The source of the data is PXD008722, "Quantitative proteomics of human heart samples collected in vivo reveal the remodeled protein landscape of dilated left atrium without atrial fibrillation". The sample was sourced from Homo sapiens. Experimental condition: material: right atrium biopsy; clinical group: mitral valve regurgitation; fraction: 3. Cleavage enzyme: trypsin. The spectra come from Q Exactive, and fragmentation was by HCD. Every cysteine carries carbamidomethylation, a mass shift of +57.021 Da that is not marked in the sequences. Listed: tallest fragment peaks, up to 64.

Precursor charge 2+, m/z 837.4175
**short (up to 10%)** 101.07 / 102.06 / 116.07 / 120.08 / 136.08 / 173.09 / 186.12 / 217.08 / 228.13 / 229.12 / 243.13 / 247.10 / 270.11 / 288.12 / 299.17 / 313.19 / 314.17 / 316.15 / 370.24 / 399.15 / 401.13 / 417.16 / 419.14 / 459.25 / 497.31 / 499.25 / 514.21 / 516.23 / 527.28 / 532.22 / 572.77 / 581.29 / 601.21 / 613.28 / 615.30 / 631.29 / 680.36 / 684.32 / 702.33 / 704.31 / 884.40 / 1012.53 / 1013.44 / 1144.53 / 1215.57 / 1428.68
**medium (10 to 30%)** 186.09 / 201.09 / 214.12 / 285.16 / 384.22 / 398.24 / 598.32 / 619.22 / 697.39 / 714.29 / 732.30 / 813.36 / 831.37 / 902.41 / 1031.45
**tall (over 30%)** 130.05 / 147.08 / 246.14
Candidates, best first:
  AESESDLVAEIANVVQ	99%
Formula: C70H116N18O29
Error: +2.9 ppm
Share of listed intensity explained: 77%
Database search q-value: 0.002
Protein match: Peptidyl-glycine alpha-amidating monooxygenase (PAM, P19021)
Residues: 416-431
Organism: Homo sapiens
Neutral mass: 1672.820 Da
Marked peaks:
ion	m/z
y1	147.08
y2	246.14
y1-NH3	130.05
b8	831.37
b10	1031.45
internal ANV	285.16
b7	732.30
b2	201.09
internal ANVV	384.22
b8-H2O	813.36
internal IANV	398.24
b9	902.41
b6	619.22
b7-H2O	714.29
internal AN	186.09
internal NV	214.12
internal IAN	299.17
a2	173.09
internal NVV	313.19
internal ES	217.08
y2-NH3	229.12
b11	1144.53
b10-H2O	1013.44
b6-H2O	601.21
internal SESD	419.14
b9-H2O	884.40
b3	288.12
internal NV-CO	186.12
b12	1215.57
b14	1428.68
imm Q	101.07
internal SDL	316.15
b4-H2O	399.15
internal AEI	314.17
y2-H2O	228.13
imm E	102.06
a7	704.31
b4	417.16
y4	459.25
b3-H2O	270.11
internal EI	243.13